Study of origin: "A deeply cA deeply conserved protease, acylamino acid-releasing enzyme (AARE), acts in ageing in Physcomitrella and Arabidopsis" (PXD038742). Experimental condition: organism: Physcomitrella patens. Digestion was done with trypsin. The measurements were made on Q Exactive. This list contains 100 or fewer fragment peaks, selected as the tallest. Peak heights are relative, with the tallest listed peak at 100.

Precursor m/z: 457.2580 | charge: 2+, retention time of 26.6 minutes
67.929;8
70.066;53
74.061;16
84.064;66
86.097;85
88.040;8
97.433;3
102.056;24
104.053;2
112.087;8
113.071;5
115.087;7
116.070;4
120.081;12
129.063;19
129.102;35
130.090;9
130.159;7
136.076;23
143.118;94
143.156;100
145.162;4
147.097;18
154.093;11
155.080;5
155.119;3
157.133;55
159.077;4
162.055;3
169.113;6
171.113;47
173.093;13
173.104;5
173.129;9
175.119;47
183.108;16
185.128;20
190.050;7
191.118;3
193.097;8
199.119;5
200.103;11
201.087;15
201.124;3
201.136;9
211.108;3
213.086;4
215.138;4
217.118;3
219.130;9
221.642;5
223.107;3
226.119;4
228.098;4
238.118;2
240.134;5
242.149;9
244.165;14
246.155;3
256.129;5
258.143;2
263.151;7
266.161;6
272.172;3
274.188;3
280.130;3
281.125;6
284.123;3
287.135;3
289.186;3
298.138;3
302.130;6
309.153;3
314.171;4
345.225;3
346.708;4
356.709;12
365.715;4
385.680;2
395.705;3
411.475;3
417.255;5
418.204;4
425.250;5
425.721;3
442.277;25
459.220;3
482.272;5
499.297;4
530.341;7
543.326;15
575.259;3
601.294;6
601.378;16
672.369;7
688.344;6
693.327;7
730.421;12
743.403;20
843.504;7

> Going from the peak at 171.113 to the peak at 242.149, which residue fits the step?
It works out to 71.036, which fits alanine (A) (residue mass 71.037).

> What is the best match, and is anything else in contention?
1. AVAETPAVR (99%)

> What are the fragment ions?
175.119: y1 | 274.188: y2 | 345.225: y3 | 442.277: y4 | 221.642: y4^2+ | 543.326: y5 | 672.369: y6 | 743.403: y7 | 171.113: b2 | 242.149: b3 | 425.250: y4-NH3 | 143.118: a2 | 70.066: imm(P) | 74.061: imm(T) | 102.056: imm(E) | 112.087: imm(R-NH3)
Another precursor seems to contribute: ALEALNKR/2 at m/z 457.77, with 185.128: b2 | 314.171: b3 | 417.255: y3 | 530.341: y4 | 601.378: y5 | 730.421: y6 | 843.504: y7